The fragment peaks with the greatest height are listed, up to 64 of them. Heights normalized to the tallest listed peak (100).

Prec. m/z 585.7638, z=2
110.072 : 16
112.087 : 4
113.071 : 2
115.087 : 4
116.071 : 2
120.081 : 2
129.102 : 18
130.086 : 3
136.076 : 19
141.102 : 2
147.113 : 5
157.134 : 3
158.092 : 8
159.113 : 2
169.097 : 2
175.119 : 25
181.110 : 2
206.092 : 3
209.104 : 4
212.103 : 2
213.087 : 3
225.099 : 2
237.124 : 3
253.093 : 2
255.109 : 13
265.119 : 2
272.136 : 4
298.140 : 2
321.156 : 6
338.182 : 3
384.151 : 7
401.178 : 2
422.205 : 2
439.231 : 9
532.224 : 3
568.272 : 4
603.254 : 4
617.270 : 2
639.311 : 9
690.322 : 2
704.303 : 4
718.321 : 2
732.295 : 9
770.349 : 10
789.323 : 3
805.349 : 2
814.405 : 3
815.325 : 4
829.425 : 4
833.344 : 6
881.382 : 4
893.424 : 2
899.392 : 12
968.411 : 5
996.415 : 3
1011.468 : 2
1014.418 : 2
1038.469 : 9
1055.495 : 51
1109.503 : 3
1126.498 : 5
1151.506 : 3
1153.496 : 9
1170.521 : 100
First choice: DREMAETYR
Probability: 99%
Competing matches: none close
Modifications: none
Mass error: -0.4 ppm
Intensity explained: 74%
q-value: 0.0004
Precursor neutral mass: 1169.513 Da
Order taken from the database: none
Peaks accounted for: 112.087 immonium R-NH3 | 136.076 immonium Y | 158.092 y1-NH3 | 175.119 y1 | 237.124 int TY-CO | 255.109 b2-NH3 | 265.119 int TY | 272.136 b2 | 321.156 y2-NH3 | 338.182 y2 | 384.151 b3-NH3 | 401.178 b3 | 422.205 y3-NH3 | 439.231 y3 | 532.224 b4 | 568.272 y4 | 603.254 b5 | 639.311 y5 | 704.303 a6 | 732.295 b6 | 770.349 y6 | 805.349 a7 | 833.344 b7 | 881.382 y7-H2O | 899.392 y7 | 968.411 a8 | 996.415 b8 | 1038.469 y8-NH3 | 1055.495 y8 | 1170.521 precursor

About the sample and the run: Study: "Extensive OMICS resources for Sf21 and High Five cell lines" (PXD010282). Species listed for the study: Spodoptera frugiperda and Trichoplusia ni. Sample details: strain: Sf21; material: cells; extract: tryptic peptides, high pH reversed-phase prefractionated; method: MaxQuant Andromeda peak list, HCD FTMS. The proteins underwent trypsin digestion. The peak lists were processed by MaxQuant, which moves fragments of known charge to their 1+ m/z.